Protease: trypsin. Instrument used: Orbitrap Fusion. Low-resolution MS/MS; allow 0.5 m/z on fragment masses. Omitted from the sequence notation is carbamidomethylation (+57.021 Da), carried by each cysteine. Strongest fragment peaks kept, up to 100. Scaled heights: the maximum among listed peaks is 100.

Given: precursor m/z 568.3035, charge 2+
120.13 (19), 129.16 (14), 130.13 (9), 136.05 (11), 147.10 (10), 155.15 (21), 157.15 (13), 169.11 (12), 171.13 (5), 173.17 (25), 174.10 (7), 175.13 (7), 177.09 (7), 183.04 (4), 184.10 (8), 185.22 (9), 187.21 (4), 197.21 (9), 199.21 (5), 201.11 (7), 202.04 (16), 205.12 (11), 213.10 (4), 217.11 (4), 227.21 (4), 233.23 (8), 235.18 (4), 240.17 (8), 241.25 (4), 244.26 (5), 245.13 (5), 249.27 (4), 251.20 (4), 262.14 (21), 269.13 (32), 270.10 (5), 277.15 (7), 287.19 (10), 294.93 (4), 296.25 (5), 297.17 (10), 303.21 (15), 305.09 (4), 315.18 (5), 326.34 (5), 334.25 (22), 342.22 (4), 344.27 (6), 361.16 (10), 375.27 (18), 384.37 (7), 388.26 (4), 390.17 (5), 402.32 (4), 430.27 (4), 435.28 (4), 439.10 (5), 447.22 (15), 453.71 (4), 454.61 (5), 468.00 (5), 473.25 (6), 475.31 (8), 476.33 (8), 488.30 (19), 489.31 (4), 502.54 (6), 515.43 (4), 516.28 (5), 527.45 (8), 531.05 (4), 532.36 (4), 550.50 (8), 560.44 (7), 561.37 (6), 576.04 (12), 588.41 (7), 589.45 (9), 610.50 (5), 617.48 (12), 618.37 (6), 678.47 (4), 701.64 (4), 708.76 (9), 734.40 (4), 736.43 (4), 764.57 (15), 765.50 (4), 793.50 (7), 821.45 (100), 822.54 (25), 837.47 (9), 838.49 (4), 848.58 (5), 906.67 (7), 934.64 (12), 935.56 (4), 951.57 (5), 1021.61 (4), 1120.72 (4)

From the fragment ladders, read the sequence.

At charge 2+, a precursor m/z of 568.3035 gives a neutral mass of 1134.592 Da.

y series, read from the C-terminus, beginning at water plus a proton (19.018):
y1 147.10: +128.08 = K/Q
y2 262.14: +115.04 = D
y3 375.27: +113.13 = L/I
y4 488.30: +113.03 = L/I
y5 617.48: +129.18 = E
y6 764.57: +147.09 = F
y7 821.45: +56.88 = G
y8 934.64: +113.19 = L/I
y9 1021.61: +86.97 = S
From the final y ion to the full peptide (MH+): 113.99 = a gap consistent with N, or G + G

The b ions, taken from the N-terminus, build up from a proton (1.007):
b? 202.04: +201.03 = a gap consistent with N + S
b? 315.18: +113.14 = L/I

Together the steps give [113.99 Da]SLGFELLD(K/Q), with each open stretch written as its mass. Mass does not tell L from I, so L stands for either.

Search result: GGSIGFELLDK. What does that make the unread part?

113.99: GG, 114.043 by calculation
Its calculated mass is 1134.592 Da, and the precursor gives 1134.592.

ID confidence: 0.99
Identified fragments: 120.13 (immonium F), 129.16 (y1-H2O), 147.10 (y1), 184.10 (b3-H2O), 202.04 (b3), 245.13 (y2-NH3), 262.14 (y2), 287.19 (a4), 297.17 (b4-H2O), 315.18 (b4), 375.27 (y3), 488.30 (y4), 489.31 (y4 isotope), 617.48 (y5), 618.37 (y5 isotope), 764.57 (y6), 765.50 (y6 isotope), 821.45 (y7), 822.54 (y7 isotope), 934.64 (y8), 935.56 (y8 isotope), 1021.61 (y9)